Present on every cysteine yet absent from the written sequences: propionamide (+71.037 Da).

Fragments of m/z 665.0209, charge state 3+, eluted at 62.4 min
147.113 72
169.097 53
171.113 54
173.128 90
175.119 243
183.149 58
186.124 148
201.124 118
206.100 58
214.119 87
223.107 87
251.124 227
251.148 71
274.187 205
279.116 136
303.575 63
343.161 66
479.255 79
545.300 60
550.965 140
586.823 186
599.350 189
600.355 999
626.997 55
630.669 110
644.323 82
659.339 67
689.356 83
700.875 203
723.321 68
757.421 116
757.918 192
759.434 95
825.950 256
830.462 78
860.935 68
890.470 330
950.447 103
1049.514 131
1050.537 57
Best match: NVEHILDSLRNEGIEVR
Probability: 90%
Runners-up: n/a
Modified residues: none
Molecular formula: C84H141N27O29
Calculated mass: 1992.0389 Da
Mass error: +1.0 ppm
Bonds covered: 7 of 16
Taxon: Bos taurus
Identified fragments:
147.113 72 n/a
169.097 53 n/a
171.113 54 n/a
173.128 90 n/a
175.119 243 y1
183.149 58 n/a
186.124 148 a2
201.124 118 n/a
206.100 58 n/a
214.119 87 b2
223.107 87 n/a
251.124 227 n/a
251.148 71 n/a
274.187 205 y2
279.116 136 n/a
303.575 63 n/a
343.161 66 b3
479.255 79 n/a
545.300 60 n/a
550.965 140 y14^3+
586.823 186 y10^2+
599.350 189 n/a
600.355 999 n/a
626.997 55 n/a
630.669 110 n/a
644.323 82 n/a
659.339 67 prec-17^3+
689.356 83 b6-17
700.875 203 y12^2+
723.321 68 n/a
757.421 116 y13^2+
757.918 192 y13^2+ isotope
759.434 95 n/a
825.950 256 y14^2+
830.462 78 n/a
860.935 68 n/a
890.470 330 y15^2+
950.447 103 n/a
1049.514 131 n/a
1050.537 57 n/a

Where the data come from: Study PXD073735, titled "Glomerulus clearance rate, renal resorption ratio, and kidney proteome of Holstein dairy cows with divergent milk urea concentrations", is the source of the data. Origin (species): Bos taurus. The protein sample was treated with trypsin for digestion. The experiment used Q Exactive HF as its mass spectrometer.